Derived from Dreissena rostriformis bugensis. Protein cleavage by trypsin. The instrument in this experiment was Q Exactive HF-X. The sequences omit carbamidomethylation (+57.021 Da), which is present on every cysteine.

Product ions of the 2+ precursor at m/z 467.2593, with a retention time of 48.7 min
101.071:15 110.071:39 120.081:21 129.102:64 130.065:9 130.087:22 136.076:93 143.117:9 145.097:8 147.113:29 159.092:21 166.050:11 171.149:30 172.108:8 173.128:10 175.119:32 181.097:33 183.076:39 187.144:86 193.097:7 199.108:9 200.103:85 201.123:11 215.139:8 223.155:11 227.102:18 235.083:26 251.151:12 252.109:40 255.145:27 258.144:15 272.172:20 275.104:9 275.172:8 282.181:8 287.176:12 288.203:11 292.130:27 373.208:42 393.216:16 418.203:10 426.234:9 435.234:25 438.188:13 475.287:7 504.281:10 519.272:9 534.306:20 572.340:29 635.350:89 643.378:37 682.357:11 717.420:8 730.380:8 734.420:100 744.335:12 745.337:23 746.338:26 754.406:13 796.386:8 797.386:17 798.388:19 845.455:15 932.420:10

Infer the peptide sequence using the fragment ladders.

The uncharged mass of the precursor at m/z 467.2593 (2+) is 932.504 Da.

y ladder from the C-terminus, baseline water + proton = 19.018:
y1 175.119: +156.101 = R
y2 272.172: +97.053 = P
y3 435.234: +163.062 = Y
y4 534.306: +99.072 = V
y5 635.350: +101.044 = T
y6 734.420: +99.070 = V
How far from the last y ion to MH+? 199.09 = a gap (could be A + Q, in either order)

That gives <199.09>VTVYPR; these steps do not settle the rest.

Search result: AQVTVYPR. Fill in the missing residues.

199.09 = AQ (calculated 199.096)
Whole peptide: calculated 932.508 Da, measured 932.504.

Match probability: 99%
Annotated peaks:
| m/z | ion |
|---|---|
| 175.119 | y1 +R |
| 272.172 | y2 +P |
| 435.234 | y3 +Y |
| 534.306 | y4 +V |
| 635.350 | y5 +T |
| 734.420 | y6 +V |
| 200.103 | b2 +AQ |
| 255.145 | y2-17 |
| 845.455 | y7-17 |
| 183.076 | b2-17 |
| 172.108 | a2 |
| 101.071 | imm(Q) |
| 136.076 | imm(Y) |